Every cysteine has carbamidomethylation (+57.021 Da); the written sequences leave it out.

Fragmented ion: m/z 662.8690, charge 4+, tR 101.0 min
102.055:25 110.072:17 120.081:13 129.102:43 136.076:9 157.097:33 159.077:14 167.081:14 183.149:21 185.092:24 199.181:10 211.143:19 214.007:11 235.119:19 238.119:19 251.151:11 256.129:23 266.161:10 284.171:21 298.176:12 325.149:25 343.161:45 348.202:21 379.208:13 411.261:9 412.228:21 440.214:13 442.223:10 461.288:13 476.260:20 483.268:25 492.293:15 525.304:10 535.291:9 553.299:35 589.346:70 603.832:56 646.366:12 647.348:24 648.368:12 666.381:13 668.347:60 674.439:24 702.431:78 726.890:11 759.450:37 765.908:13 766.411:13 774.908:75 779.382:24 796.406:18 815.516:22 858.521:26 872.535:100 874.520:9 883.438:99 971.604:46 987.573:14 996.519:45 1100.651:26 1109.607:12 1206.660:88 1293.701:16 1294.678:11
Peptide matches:
  IPHIQIIGVEPSASPLLSQGQAGAHK (confident, 99%)
Elemental formula: C118H194N34O35 | Matched intensity: 86% | Bond coverage: 19 of 25 | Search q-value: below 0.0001 | From protein: Cysteine synthase (cysK_2, A0AAI8QFI1) | Position in protein: 190-215
Peaks accounted for: 284.171 -> y2; 412.228 -> y4; 483.268 -> y5; 668.347 -> y7; 796.406 -> y8; 883.438 -> y9; 442.223 -> y9 2+; 996.519 -> y10; 1109.607 -> y11; 1206.660 -> y12; 603.832 -> y12 2+; 1293.701 -> y13; 647.348 -> y13 2+; 774.908 -> y16 2+; 211.143 -> b2; 348.202 -> b3; 461.288 -> b4; 589.346 -> b5; 702.431 -> b6; 815.516 -> b7; 872.535 -> b8; 971.604 -> b9; 1100.651 -> b10; 129.102 -> y1-H2O; 266.161 -> y2-H2O; 779.382 -> y8-NH3; 765.908 -> y16-H2O 2+; 183.149 -> a2; 674.439 -> a6; 157.097 -> int(GV); 159.077 -> int(SA); 167.081 -> int(PS-H2O); 185.092 -> int(PS); 235.119 -> int(PH); 238.119 -> int(PSA-H2O); 251.151 -> int(HI); 256.129 -> int(PSA); 298.176 -> int(SPL); 343.161 -> int(PSAS); 379.208 -> int(HIQ); 411.261 -> int(SPLL); 440.214 -> int(PSASP); 476.260 -> int(PHIQ); 492.293 -> int(HIQI); 553.299 -> int(PSASPL); 102.055 -> imm. E; 110.072 -> imm. H; 766.411 -> y16-H2O 2+ isotope

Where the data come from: The sample derives from Helicobacter cinaedi CCUG 18818 = ATCC BAA-847. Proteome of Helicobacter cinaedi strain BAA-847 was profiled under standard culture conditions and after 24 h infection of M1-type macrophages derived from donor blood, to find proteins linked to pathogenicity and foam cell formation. Sample conditions: strain: ATCC BAA-847. Peptides were generated by digestion with trypsin. Spectra were acquired on Q Exactive HF.